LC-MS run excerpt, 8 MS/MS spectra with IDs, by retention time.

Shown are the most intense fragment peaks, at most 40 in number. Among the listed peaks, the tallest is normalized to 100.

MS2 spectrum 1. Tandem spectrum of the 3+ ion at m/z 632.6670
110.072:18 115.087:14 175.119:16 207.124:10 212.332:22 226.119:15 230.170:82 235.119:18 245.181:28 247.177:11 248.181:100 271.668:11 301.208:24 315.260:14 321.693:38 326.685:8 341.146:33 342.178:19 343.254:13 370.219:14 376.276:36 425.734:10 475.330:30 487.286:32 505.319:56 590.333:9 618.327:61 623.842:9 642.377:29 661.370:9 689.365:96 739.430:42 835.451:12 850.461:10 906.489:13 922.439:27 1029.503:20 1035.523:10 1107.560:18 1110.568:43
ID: (+229.16)-AWMAPQDQPHEK(+229.16) 0.99
Monoisotopic mass: 1894.9765 Da; Cleavages seen: 10 of 11; Stretches of unproven order: Q6-D7
Peak labels: b4 at 689.365, whole tag at 230.170, b3 at 618.327, y2 at 505.319, y7 at 1110.568, y4 at 739.430, y3^2+ at 321.693, y1 at 376.276, int PQD at 341.146, b2 at 487.286, y3 at 642.377, b1 at 301.208, b7 at 1029.503, Imm-H at 110.072, int PH at 235.119, int PQ at 226.119, y4^2+ at 370.219, y5-NH3^2+ at 425.734, y5-NH3 at 850.461, int PH-CO at 207.124, a3 at 590.333, a4 at 661.370

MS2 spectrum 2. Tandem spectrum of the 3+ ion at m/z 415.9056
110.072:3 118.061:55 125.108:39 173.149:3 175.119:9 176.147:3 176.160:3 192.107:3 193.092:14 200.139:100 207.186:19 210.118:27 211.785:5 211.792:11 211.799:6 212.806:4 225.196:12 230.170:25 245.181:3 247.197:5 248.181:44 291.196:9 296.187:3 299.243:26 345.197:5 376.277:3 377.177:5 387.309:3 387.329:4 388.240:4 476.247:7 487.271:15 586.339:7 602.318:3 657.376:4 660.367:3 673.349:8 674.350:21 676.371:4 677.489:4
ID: (+229.16)-DAAVAIVSDR 0.90
Monoisotopic mass: 1244.6928 Da; Cleavages seen: 7 of 9; Stretches of unproven order: S8-D9
Peak labels: whole tag at 230.170, b3 at 487.271, y1 at 175.119, y4 at 476.247, b4 at 586.339, b1 at 345.197, y3 at 377.177, a2 at 388.240, b5 at 657.376, y6 at 660.367

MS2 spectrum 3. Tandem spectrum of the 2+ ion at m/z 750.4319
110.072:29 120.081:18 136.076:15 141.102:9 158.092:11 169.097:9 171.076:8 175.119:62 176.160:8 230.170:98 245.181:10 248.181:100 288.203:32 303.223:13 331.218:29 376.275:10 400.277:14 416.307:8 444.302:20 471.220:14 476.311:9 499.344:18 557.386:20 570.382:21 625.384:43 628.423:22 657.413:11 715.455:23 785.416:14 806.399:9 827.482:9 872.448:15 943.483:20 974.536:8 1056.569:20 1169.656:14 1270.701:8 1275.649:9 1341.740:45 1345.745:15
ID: (+229.16)-TLLASPLSPSER 0.99
Monoisotopic mass: 1498.8558 Da; Cleavages seen: 6 of 11; Stretches of unproven order: P6-E11
Peak labels: whole tag at 230.170, y1 at 175.119, b1 at 331.218, b5 at 715.455, b4 at 628.423, y9 at 943.483, b3 at 557.386, b2 at 444.302, y10 at 1056.569, y8 at 872.448, y7 at 785.416, y11 at 1169.656, y4-NH3 at 471.220, a1 at 303.223, y1-NH3 at 158.092, a2 at 416.307

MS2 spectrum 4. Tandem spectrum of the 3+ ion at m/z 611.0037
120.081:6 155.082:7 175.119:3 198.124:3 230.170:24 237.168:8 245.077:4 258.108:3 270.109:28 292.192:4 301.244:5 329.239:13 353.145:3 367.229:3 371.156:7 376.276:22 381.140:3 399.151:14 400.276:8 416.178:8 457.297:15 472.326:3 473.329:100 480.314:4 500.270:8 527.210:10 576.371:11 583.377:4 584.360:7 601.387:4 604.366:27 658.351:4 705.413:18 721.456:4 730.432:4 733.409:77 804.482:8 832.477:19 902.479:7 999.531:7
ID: (+229.16)-VAGFEVPGDEQPK(+229.16) 0.99
Monoisotopic mass: 1829.9929 Da; Cleavages seen: 11 of 12; Stretches of unproven order: G8-D9
Peak labels: y2 at 473.329, b5 at 733.409, int PGD at 270.109, b4 at 604.366, whole tag at 230.170, y1 at 376.276, b6 at 832.477, a5 at 705.413, b3 at 457.297, int PGDE at 399.151, b1 at 329.239, a4 at 576.371, int PGDEQ at 527.210, a6 at 804.482, y7^2+ at 500.270, b2 at 400.276, y2^2+ at 237.168, y7 at 999.531, y3-NH3 at 584.360, y6 at 902.479, int PG at 155.082, Imm-F at 120.081, a1 at 301.244, y3 at 601.387, y4 at 730.432, y3-H2O at 583.377, int DE at 245.077, int EQ at 258.108

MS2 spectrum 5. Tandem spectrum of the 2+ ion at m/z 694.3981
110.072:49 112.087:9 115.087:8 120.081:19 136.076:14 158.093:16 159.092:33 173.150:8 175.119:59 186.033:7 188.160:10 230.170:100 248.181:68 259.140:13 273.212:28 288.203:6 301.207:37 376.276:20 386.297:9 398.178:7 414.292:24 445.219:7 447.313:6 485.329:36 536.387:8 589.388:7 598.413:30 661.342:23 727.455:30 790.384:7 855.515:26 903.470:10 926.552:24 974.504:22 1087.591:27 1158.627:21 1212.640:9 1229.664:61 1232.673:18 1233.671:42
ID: (+229.16)-ALALEQAWTR 0.99
Monoisotopic mass: 1386.7822 Da; Cleavages seen: 8 of 9; Stretches of unproven order: W8-T9
Peak labels: whole tag at 230.170, y1 at 175.119, b1 at 301.207, b3 at 485.329, Imm-W at 159.092, b4 at 598.413, b5 at 727.455, a1 at 273.212, y9 at 1087.591, b6 at 855.515, b2 at 414.292, b7 at 926.552, y5 at 661.342, y8 at 974.504, y1-NH3 at 158.093, y2-NH3 at 259.140, y7 at 903.470, a2 at 386.297, Imm-R-NH3 at 112.087, y6 at 790.384, y3-NH3 at 445.219

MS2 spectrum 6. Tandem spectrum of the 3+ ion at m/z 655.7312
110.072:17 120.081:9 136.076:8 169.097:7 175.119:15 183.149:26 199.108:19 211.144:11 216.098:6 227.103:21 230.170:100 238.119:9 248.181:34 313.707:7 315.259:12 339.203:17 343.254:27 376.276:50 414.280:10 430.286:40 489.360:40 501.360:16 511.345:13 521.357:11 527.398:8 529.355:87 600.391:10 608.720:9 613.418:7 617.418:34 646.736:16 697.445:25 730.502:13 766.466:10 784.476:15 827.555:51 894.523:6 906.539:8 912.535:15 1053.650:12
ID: (+229.16)-ISVPASQPEPLQLK(+229.16) 0.99
Monoisotopic mass: 1964.1712 Da; Cleavages seen: 11 of 13; Stretches of unproven order: P4-A5, P8-E9
Peak labels: whole tag at 230.170, b3 at 529.355, y5 at 827.555, y1 at 376.276, y2 at 489.360, b2 at 430.286, y3 at 617.418, b1 at 343.254, int PL-CO at 183.149, b5 at 697.445, int PE at 227.103, int PE-CO at 199.108, int PLQ at 339.203, a3 at 501.360, b7 at 912.535, b6 at 784.476, b3-H2O at 511.345, y4 at 730.502, y7 at 1053.650, a1 at 315.259, int PL at 211.144, y3-NH3 at 600.391, b6-H2O at 766.466, y5^2+ at 414.280, int PA at 169.097, b7-H2O at 894.523, int SQ at 216.098

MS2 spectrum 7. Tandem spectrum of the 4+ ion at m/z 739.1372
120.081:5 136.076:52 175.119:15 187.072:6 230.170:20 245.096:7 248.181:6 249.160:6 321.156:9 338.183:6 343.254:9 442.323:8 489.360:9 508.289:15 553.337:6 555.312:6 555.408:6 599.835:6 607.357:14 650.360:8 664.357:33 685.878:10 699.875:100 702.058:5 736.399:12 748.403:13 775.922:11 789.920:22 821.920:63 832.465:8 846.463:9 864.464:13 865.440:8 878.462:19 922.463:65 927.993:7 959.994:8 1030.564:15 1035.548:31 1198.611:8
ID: (+229.16)-IVIGEGERDEAPM(+15.99)LYIGEEVGIYR 0.99
Monoisotopic mass: 2952.5106 Da; Cleavages seen: 17 of 23; Stretches of unproven order: G4-D9, G21-I22
Peak labels: b11^2+ at 699.875, y8 at 922.463, b13^2+ at 821.920, Imm-Y at 136.076, b10^2+ at 664.357, y9 at 1035.548, whole tag at 230.170, b14^2+ at 878.462, y1 at 175.119, y4 at 508.289, y5 at 607.357, b12^2+ at 748.403, y6 at 736.399, y2-NH3 at 321.156, b1 at 343.254, b2 at 442.323, b15^2+ at 959.994, y10 at 1198.611, y7 at 865.440, int PM(+15.99) at 245.096, b9^2+ at 599.835, b3 at 555.408, int GE at 187.072, y2 at 338.183

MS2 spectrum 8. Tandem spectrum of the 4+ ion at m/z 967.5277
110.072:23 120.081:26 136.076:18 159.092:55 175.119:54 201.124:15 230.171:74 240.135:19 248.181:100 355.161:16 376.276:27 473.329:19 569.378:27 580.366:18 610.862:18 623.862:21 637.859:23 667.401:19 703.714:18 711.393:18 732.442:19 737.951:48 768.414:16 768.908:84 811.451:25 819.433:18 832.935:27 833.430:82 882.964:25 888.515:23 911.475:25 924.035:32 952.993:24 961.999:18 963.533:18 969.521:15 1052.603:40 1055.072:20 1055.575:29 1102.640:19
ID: (+229.16)-ILRPESYWFNEVGTVASVDQSGIK(+229.16)YPVVVR 0.90
Monoisotopic mass: 3866.1136 Da; Cleavages seen: 11 of 29; Stretches of unproven order: I1-W8, G13-V15, S17-D19, Q20-K24, P26-V29
Peak labels: whole tag at 230.171, Imm-W at 159.092, y1 at 175.119, y11^2+ at 737.951, y18^2+ at 1052.603, y15^2+ at 924.035, b11^2+ at 832.935, y5 at 569.378, Imm-F at 120.081, b14-NH3^2+ at 952.993, b8^2+ at 637.859, y14^2+ at 888.515, y6 at 732.442, b9^2+ at 711.393, Imm-Y at 136.076, b10^2+ at 768.414

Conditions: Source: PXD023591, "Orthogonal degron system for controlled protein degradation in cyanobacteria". The sample derives from Synechococcus elongatus PCC 7942 = FACHB-805. Recorded for this sample: strain: PCC 7942; method: TMT labelling, nanoLC-MS/MS Q Exactive HF-X, HCD DDA; mixed conditions: uninduced, 2 h induced, 4 h induced degron system (3 replicates each). Proteins were proteolysed with trypsin.